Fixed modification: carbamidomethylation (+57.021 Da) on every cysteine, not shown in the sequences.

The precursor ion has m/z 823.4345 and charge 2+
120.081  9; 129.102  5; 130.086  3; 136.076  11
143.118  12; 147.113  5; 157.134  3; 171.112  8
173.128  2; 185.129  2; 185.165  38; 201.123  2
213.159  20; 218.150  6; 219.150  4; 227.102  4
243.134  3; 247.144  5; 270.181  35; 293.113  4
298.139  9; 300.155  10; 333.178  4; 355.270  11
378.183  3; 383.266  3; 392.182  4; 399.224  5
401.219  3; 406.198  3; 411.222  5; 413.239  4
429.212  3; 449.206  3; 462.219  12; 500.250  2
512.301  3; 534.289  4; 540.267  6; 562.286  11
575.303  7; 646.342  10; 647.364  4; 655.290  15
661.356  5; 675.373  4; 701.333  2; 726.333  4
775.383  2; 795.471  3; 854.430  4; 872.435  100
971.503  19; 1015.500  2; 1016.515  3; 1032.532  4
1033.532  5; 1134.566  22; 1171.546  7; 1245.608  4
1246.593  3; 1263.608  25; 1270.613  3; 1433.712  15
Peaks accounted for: 872.435 (y8); 185.165 (a2); 270.181 (b3); 1263.608 (y11); 1134.566 (y10); 213.159 (b2); 971.503 (y9); 1433.712 (y13); 655.290 (int PEAIED); 143.118 (int IG-CO); 462.219 (y4); 355.270 (a4); 136.076 (immonium Y); 300.155 (int GIE); 646.342 (y6); 298.139 (int PEA); 171.112 (int IG); 575.303 (y5); 218.150 (y2); 540.267 (int PEAIE); 411.222 (int PEAI); 147.113 (y1); 129.102 (y1-H2O); 392.182 (int EYV); 333.178 (y3); 293.113 (int EY); 1245.608 (y11-H2O); 675.373 (b6); 854.430 (y8-H2O); 413.239 (int IGIE); 227.102 (int PE); 243.134 (int IE); 157.134 (int AI-CO); 406.198 (int IEY); 383.266 (b4); 1246.593 (y11-NH3); 130.086 (y1-NH3); 185.129 (int AI); 775.383 (y7); 201.123 (y2-NH3)
Candidate peptides:
- VIGIEYVPEAIEDAK - 99%
Mods: none
Elemental formula: C75H120N16O25
Precursor error: -4.0 ppm
Share of listed intensity explained: 82%
Species: Segatella baroniae

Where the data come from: The biological material was derived from Segatella baroniae B14. Sample conditions: strain: B14; material: cells; medium: M2-B. Digestion of the proteins employed trypsin. Spectra were acquired by HCD fragmentation; the instrument was Q Exactive HF.